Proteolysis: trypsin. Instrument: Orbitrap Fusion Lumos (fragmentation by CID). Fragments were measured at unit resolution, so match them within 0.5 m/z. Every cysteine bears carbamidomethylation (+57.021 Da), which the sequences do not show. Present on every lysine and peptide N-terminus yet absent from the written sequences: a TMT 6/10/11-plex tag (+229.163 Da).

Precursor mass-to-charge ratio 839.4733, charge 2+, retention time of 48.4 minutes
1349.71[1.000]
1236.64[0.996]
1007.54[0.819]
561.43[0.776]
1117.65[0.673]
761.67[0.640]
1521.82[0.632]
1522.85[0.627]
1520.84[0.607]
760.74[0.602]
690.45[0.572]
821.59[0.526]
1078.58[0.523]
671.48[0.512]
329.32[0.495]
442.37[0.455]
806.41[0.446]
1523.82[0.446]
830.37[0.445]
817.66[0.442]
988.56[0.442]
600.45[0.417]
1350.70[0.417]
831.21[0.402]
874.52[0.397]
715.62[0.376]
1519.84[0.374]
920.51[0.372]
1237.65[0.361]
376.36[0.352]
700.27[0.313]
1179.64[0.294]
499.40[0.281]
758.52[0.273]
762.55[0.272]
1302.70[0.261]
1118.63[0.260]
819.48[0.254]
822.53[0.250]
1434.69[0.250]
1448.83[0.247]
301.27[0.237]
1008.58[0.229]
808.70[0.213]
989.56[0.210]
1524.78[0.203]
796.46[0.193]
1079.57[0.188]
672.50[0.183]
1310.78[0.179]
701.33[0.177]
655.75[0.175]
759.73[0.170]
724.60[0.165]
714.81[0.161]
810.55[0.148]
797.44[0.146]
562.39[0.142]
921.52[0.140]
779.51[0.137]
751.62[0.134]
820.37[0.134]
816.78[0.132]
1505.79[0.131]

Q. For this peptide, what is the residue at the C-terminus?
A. Lysine (K).

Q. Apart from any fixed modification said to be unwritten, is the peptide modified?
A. Negative.

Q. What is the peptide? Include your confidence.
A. VLGTASTEEGQK
P(correct): 99%

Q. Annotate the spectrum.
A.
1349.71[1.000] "y11"
1236.64[0.996] "y10"
1007.54[0.819] "y7"
561.43[0.776] "y3"
1117.65[0.673] "b9"
761.67[0.640] "?"
1521.82[0.632] "?"
1522.85[0.627] "?"
1520.84[0.607] "?"
760.74[0.602] "?"
690.45[0.572] "y4"
821.59[0.526] "?"
1078.58[0.523] "y8"
671.48[0.512] "b5"
329.32[0.495] "b1"
442.37[0.455] "b2"
806.41[0.446] "?"
1523.82[0.446] "?"
830.37[0.445] "prec-H2O++"
817.66[0.442] "?"
988.56[0.442] "b8"
600.45[0.417] "b4"
1350.70[0.417] "y11 M+1"
831.21[0.402] "?"
874.52[0.397] "?"
715.62[0.376] "?"
1519.84[0.374] "?"
920.51[0.372] "y6"
1237.65[0.361] "y10 M+1"
376.36[0.352] "y1"
700.27[0.313] "?"
1179.64[0.294] "y9"
499.40[0.281] "b3"
758.52[0.273] "b6"
762.55[0.272] "?"
1302.70[0.261] "b11"
1118.63[0.260] "b9 M+1"
819.48[0.254] "y5"
822.53[0.250] "?"
1434.69[0.250] "?"
1448.83[0.247] "?"
301.27[0.237] "a1"
1008.58[0.229] "y7 M+1"
808.70[0.213] "?"
989.56[0.210] "?"
1524.78[0.203] "?"
796.46[0.193] "?"
1079.57[0.188] "y8 M+1"
672.50[0.183] "b5 M+1"
1310.78[0.179] "?"
701.33[0.177] "?"
655.75[0.175] "?"
759.73[0.170] "?"
724.60[0.165] "?"
714.81[0.161] "?"
810.55[0.148] "?"
797.44[0.146] "?"
562.39[0.142] "y3 M+1"
921.52[0.140] "y6 M+1"
779.51[0.137] "?"
751.62[0.134] "?"
820.37[0.134] "y5 M+1"
816.78[0.132] "?"
1505.79[0.131] "?"

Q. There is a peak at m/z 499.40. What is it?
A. The peak at m/z 499.40 belongs to b3, i.e. the first 3 residues (VLG), charge 1+.

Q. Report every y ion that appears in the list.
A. y1, y3, y4, y5, y6, y7, y8, y9, y10 and y11.

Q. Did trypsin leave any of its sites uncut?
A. None.

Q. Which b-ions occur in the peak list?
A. b1, b2, b3, b4, b5, b6, b8, b9 and b11.